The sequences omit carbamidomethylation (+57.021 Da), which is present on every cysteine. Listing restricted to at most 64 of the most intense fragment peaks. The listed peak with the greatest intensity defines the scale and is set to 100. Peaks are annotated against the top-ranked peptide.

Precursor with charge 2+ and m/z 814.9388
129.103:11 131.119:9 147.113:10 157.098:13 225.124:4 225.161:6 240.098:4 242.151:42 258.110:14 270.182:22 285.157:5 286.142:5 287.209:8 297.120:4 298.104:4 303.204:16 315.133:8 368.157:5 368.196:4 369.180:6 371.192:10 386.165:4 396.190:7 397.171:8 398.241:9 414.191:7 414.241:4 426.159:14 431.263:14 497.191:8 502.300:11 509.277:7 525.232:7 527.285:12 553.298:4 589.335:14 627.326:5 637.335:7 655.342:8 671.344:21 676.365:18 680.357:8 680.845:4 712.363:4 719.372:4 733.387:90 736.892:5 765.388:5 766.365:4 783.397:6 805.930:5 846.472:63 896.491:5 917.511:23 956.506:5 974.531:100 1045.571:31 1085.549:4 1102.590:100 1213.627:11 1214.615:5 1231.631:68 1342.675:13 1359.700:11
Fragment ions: {"y(1)": 147.113, "y(3)": 303.204, "y(4)": 431.263, "y(5)": 502.300, "y(6)": 589.335, "y(7)": 676.365, "y(8)": 733.387, "y(9)": 846.472, "y(10)": 917.511, "y(11)": 974.531, "y(12)": 1045.571, "y(13)": 1102.590, "y(14)": 1231.631, "y(15)": 1359.700, "y(16) 2+": 736.892, "b(2)": 157.098, "b(3)": 270.182, "b(4)": 398.241, "b(5)": 527.285, "b(7)": 655.342, "b(8)": 712.363, "b(9)": 783.397, "b(10)": 896.491, "y(4)-NH3": 414.241, "y(14)-H2O": 1213.627, "y(14)-NH3": 1214.615, "y(15)-NH3": 1342.675, "y(15)-H2O 2+": 671.344, "b(5)-H2O": 509.277, "b(7)-H2O": 637.335, "b(9)-H2O": 765.388, "a(2)": 129.103, "prec-H2O 2+": 805.930, "LQ internal": 242.151, "QQ[+0.9840] internal": 258.110, "QGV internal": 285.157, "QQ[+0.9840]G internal": 315.133, "LQQ[+0.9840] internal": 371.192}
Peptide: GVLQQ[+0.9840]GAGALGSSAQGVK
ID confidence: high, 99%
Elemental formula: C68H117N21O25 | Calculated mass: 1627.8529 Da | Mass error: +6.2 ppm | Bonds covered: 15 of 17 | From protein: Palmitoyltransferase ZDHHC11 (ZDHHC11, Q9H8X9) | Organism: Homo sapiens | Precursor neutral mass: 1627.863 Da | Order not fixed by the main ion series: G1-V2, G16-V17

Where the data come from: Organism of origin: Homo sapiens. Protease for the digest: trypsin. Tandem mass spectra were obtained by HCD.